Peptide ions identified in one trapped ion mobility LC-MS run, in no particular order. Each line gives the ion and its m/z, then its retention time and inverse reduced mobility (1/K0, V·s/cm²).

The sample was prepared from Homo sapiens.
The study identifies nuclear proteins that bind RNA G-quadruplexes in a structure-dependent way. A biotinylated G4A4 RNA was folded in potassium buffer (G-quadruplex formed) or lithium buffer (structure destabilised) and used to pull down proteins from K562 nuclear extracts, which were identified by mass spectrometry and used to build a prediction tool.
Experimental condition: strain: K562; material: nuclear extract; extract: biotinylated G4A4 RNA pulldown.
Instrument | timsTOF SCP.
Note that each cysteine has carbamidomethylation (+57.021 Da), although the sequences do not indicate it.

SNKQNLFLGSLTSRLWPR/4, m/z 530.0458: 34.8 min, 1/K0 0.790
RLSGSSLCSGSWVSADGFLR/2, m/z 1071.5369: 31.8 min, 1/K0 1.174
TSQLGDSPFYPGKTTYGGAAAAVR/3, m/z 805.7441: 24.8 min, 1/K0 0.929
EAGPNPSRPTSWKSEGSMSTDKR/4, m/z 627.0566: 13.2 min, 1/K0 0.856
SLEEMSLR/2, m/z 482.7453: 21.3 min, 1/K0 0.805
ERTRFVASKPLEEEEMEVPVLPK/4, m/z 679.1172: 25.3 min, 1/K0 0.971
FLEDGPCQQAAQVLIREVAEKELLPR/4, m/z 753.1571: 41.8 min, 1/K0 0.962
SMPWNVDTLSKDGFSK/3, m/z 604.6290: 30.3 min, 1/K0 0.850
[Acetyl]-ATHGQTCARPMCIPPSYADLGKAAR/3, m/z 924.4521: 22.2 min, 1/K0 1.018
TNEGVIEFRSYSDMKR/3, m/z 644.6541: 21.0 min, 1/K0 0.881
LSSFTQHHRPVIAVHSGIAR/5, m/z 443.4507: 14.6 min, 1/K0 0.796
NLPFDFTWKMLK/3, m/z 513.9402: 40.2 min, 1/K0 0.796
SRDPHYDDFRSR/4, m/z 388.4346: 10.3 min, 1/K0 0.710
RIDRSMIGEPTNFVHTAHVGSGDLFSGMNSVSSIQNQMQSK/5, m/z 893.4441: 31.3 min, 1/K0 1.129
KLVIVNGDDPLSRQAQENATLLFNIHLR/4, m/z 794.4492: 36.9 min, 1/K0 1.017
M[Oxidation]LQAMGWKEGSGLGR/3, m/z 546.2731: 22.0 min, 1/K0 0.834
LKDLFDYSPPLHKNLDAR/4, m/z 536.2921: 24.5 min, 1/K0 0.841
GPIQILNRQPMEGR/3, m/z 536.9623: 22.3 min, 1/K0 0.782
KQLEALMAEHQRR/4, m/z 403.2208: 12.9 min, 1/K0 0.684
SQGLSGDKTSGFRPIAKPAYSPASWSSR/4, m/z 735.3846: 21.4 min, 1/K0 0.958
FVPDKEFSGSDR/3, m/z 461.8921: 16.3 min, 1/K0 0.771
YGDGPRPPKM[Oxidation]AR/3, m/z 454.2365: 7.8 min, 1/K0 0.761